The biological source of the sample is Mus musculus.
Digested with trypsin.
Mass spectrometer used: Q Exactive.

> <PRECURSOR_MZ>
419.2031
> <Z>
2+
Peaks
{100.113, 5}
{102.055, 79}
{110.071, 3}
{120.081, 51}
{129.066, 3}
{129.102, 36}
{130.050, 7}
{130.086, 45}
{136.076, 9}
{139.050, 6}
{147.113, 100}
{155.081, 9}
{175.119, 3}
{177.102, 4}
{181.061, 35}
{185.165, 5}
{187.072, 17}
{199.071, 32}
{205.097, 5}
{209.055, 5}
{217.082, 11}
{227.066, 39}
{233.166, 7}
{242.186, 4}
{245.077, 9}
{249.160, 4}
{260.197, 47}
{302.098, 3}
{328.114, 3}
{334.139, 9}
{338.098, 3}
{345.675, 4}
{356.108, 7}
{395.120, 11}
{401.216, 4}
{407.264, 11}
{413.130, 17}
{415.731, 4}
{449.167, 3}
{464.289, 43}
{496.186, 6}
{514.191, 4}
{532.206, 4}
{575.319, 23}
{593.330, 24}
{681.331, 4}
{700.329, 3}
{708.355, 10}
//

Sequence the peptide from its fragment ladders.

Precursor (2+) at m/z 419.2031: neutral mass 836.392 Da.

y series | from C-terminus | start H2O + H+ (19.018):
y1 147.113: +128.095 = K
y2 260.197: +113.084 = L/I
y3 407.264: +147.067 = F
y4 464.289: +57.025 = G
y5 593.330: +129.041 = E
y6 708.355: +115.025 = D
Last y ion to MH+: 129.04 = E

EDEGFIK, calculated mass 836.392 Da, is the peptide that was matched. The masses do not tell L from I, so that choice is not read from the ladders.

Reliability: 99%
Peak identities:
a1	102.055
F immonium	120.081
y1-H2O	129.102
y1-NH3	130.086
y1	147.113
int GF-CO	177.102
int EG	187.072
int GF	205.097
a2	217.082
b2-H2O	227.066
y2-H2O	242.186
b2	245.077
y2	260.197
int DEG	302.098
int EGF	334.139
y6-H2O(2+)	345.675
b3-H2O	356.108
y3	407.264
b4-H2O	413.130
int DEGF	449.167
y4	464.289
y5-H2O	575.319
y5	593.330
y6	708.355